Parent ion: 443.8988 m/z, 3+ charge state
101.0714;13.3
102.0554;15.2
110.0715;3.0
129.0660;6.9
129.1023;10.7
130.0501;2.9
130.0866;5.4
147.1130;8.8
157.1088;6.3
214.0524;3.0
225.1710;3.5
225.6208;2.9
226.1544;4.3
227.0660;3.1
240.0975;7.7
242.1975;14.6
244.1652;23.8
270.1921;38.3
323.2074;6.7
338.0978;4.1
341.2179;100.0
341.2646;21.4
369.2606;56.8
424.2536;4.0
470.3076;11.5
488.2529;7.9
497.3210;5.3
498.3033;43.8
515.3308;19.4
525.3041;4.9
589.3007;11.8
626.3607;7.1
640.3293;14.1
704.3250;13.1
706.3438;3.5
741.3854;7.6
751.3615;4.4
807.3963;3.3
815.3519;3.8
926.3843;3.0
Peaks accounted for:
m/z 101.0714: imm Q
m/z 102.0554: imm E
m/z 129.1023: y1-H2O
m/z 130.0866: y1-NH3
m/z 147.1130: y1
m/z 226.1544: y2-H2O
m/z 242.1975: a2
m/z 244.1652: y2
m/z 270.1921: b2
m/z 323.2074: y3-H2O
m/z 341.2179: y3
m/z 341.2646: a3
m/z 369.2606: b3
m/z 424.2536: y4-CH4SO
m/z 470.3076: a4
m/z 488.2529: y4
m/z 498.3033: b4
m/z 525.3041: y5-CH4SO
m/z 589.3007: y5
m/z 626.3607: b5
m/z 640.3293: y6-CH4SO
m/z 704.3250: y6
m/z 741.3854: b6
m/z 815.3519: y7-NH3
Peptide call: RIVEQDTM[Oxidation]PPK (prob. 99%)
Calculated mass: 1328.6758 Da
Precursor mass error: -1.0 ppm
Share of listed intensity explained: 85%
Cleavages seen: 9 of 10
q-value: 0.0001
Residues whose order the peaks leave open: R1-I2

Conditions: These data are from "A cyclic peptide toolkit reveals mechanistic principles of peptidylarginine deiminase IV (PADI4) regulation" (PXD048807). The sample originates from Mus musculus. Conditions of this sample: strain: E14 mouse embryonic stem cells; material: cell lysate; genotype: stable expression of human PADI4; extract: cyclic peptide pull-down. The proteins underwent trypsin digestion. Instrument: Q Exactive; fragmentation: HCD.